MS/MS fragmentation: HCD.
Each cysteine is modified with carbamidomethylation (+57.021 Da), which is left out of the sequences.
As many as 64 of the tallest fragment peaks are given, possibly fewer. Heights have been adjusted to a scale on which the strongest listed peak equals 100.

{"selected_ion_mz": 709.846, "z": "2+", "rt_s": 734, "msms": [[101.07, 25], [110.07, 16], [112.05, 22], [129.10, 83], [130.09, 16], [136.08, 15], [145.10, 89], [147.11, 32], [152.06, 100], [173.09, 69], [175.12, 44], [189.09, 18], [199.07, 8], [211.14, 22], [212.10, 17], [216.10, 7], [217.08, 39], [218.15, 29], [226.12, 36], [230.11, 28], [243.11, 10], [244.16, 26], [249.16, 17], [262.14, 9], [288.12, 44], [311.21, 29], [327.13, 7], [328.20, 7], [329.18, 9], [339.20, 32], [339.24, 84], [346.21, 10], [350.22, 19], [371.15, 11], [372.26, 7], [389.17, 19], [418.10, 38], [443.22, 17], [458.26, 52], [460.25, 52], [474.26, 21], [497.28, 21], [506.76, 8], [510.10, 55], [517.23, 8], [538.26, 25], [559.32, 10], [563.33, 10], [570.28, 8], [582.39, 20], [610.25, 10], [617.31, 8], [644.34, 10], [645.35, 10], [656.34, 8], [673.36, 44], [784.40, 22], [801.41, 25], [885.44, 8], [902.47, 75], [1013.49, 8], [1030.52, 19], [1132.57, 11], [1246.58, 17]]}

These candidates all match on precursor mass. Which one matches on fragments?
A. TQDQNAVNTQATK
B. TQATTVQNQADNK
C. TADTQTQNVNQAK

C, which is TADTQTQNVNQAK. Count the b and y ions that match: 2 for A, 2 for B and 14 for C.

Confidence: 0.99
Interpreted peaks:
Imm-Q 101.07
y1-H2O 129.10
y1-NH3 130.09
a2 145.10
y1 147.11
b2 173.09
y2 218.15
b3 288.12
y3-H2O 328.20
y3-NH3 329.18
y3 346.21
b4-H2O 371.15
b4 389.17
y4-NH3 443.22
y4 460.25
y9-H2O²⁺ 506.76
b5 517.23
y5 559.32
y6-NH3 656.34
y6 673.36
y7-NH3 784.40
y7 801.41
y8-NH3 885.44
y8 902.47
y9-NH3 1013.49
y9 1030.52
y11 1246.58